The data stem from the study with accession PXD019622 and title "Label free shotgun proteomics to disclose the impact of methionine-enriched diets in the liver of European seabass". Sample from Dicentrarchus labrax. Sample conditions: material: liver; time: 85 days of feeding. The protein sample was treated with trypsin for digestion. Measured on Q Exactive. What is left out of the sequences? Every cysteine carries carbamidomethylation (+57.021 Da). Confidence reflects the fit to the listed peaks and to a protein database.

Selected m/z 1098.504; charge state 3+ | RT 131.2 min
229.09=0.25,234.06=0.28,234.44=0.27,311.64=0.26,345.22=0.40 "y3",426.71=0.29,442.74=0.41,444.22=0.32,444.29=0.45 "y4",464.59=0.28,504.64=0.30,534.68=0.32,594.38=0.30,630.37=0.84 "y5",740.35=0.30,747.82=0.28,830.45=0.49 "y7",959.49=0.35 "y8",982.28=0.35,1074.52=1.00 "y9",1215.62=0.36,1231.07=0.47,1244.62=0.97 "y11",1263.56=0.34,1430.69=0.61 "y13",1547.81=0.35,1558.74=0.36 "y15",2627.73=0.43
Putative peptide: GGAFDGTLDGPFGHGYGEGAGEGIDEAEWVVAR
Confidence: 0.90
Elemental formula: C145H205N39O50
Theoretical neutral mass: 3292.4697 Da
Bond coverage: 9 of 32
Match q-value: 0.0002
From protein: EH-domain containing 3 (ehd3, A0A8C4EAS1)
Residues: 411-443
Observed mass: 3292.490 Da
Order taken from the database: G1-E18, G19-A20, G21-E22, G23-I24, A27-E28, V31-R33